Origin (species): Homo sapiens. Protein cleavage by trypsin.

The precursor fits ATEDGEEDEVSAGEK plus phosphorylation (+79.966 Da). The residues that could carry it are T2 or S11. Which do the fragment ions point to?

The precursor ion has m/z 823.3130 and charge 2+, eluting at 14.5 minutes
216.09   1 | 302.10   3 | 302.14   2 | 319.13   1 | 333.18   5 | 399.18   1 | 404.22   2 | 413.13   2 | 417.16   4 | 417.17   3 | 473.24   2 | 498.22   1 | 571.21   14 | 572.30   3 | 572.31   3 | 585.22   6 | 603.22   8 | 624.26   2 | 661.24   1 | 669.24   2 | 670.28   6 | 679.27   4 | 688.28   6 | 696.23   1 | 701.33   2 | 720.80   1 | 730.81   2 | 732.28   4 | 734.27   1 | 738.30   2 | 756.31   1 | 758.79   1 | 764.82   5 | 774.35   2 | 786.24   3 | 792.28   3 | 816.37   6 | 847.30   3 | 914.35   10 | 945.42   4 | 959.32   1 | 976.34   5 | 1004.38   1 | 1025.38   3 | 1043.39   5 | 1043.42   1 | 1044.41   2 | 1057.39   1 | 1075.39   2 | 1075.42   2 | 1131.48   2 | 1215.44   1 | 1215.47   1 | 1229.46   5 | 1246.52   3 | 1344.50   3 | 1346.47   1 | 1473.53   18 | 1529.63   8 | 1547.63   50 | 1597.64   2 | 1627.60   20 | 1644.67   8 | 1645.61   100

S11 is the modified position, so the peptide reads ATEDGEEDEVS(+79.97)AGEK. The fragment evidence, y5 at 571.21, y8 at 914.35 and y13 at 1473.53, agrees with S11 but not with T2.

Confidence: almost certain, 99%
Marked peaks: 333.18 y3; 404.22 y4; 571.21 y5; 670.28 y6; 914.35 y8; 1043.39 y9; 1229.46 y11; 1344.50 y12; 1473.53 y13; 417.16 b4; 603.22 b6; 732.28 b7; 847.30 b8; 976.34 b9; 1075.42 b10; 473.24 y5-H3PO4; 572.31 y6-H3PO4; 701.33 y7-H3PO4; 816.37 y8-H3PO4; 945.42 y9-H3PO4; 1025.38 y9-H2O; 1131.48 y11-H3PO4; 1246.52 y12-H3PO4; 688.28 y13-H3PO4++; 585.22 b6-H2O; 1057.39 b10-H2O; 1215.47 b12-H3PO4; 1645.61 precursor; 302.10 int EDG